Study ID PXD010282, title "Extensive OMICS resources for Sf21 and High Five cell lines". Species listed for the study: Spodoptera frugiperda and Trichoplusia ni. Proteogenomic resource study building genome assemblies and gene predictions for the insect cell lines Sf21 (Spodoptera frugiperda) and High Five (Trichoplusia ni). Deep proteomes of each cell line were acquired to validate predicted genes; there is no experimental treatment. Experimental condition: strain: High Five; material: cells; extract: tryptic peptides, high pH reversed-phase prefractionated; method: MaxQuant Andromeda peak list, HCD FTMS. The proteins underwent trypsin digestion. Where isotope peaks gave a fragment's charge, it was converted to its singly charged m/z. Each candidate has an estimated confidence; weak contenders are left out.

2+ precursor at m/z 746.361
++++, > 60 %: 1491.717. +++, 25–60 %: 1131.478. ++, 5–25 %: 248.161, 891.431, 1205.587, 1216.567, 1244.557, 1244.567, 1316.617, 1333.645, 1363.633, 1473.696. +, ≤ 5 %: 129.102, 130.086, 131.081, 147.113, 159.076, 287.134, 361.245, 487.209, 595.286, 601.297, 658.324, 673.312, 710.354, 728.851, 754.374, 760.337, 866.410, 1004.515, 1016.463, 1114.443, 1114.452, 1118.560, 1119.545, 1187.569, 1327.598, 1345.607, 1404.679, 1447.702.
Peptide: SAQSNLHQQDLTK with a sodium ion in place of a proton (+21.982 Da); the site is not settled, fairly confident
Precursor neutral mass: 1490.707 Da
Annotated peaks: 129.102: y1-H2O+ | 130.086: y1-NH3+ | 131.081: a2+ | 147.113: y1+ | 159.076: b2+ | 248.161: y2+ | 287.134: b3+ | 361.245: y3+ | 601.297: b6+ | 658.324: y11-H2O++ | 673.312: b12++ | 754.374: y6+ | 866.410: b8+ | 891.431: y7+ | 1004.515: y8+ | 1114.452: b10-NH3+ | 1118.560: y9+ | 1131.478: b10+ | 1187.569: y10-H2O+ | 1205.587: y10+ | 1216.567: a11+ | 1244.567: b11+ | 1316.617: y11-NH3+ | 1327.598: b12-H2O+ | 1333.645: y11+ | 1345.607: b12+ | 1404.679: y12+ | 1491.717: parent+